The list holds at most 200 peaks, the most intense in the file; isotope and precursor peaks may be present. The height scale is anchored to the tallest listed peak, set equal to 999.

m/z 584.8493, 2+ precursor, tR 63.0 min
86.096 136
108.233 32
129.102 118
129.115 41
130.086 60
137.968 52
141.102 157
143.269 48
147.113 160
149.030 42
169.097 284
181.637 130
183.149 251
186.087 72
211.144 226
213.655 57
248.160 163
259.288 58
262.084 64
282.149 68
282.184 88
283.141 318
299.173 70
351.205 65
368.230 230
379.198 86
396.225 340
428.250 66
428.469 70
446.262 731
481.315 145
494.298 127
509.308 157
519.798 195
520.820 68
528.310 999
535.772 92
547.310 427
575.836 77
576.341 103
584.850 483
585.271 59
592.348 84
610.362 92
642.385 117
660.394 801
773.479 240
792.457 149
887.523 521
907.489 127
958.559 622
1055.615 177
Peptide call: LPANILTPTTK - 0.99
Mods: none | Chemical formula: C53H93N13O16 | Calculated mass: 1167.6863 Da | Mass error: -1.9 ppm
Fragment assignments: 86.096 = Imm-L/I | 129.102 = y1-H2O | 130.086 = y1-NH3 | 141.102 = int(PA-CO) | 147.113 = y1 | 169.097 = int(PA) | 183.149 = a2 | 186.087 = int(AN) | 211.144 = b2 | 248.160 = y2 | 282.184 = b3 | 283.141 = int(PAN) | 299.173 = int(ANI) | 368.230 = a4 | 379.198 = b4-NH3 | 396.225 = b4 | 428.250 = y4-H2O | 446.262 = y4 | 481.315 = a5 | 509.308 = b5 | 519.798 = y10-NH3(2+) | 528.310 = y10(2+) | 547.310 = y5 | 576.341 = p-NH3(2+) | 584.850 = p(2+) | 642.385 = y6-H2O | 660.394 = y6 | 773.479 = y7 | 887.523 = y8 | 958.559 = y9 | 1055.615 = y10

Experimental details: The sample under study is from Arabidopsis thaliana. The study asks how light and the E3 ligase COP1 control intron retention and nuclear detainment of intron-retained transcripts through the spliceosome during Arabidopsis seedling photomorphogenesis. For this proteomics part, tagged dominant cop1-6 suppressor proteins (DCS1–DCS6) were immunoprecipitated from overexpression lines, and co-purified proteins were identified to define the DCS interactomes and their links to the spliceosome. Recorded for this sample: genotype: DCS1 overexpression (YFP tag); treatment: immunoprecipitation bait DCS1 (YFP tag). Proteins were digested with trypsin. Setup: Orbitrap Fusion, HCD.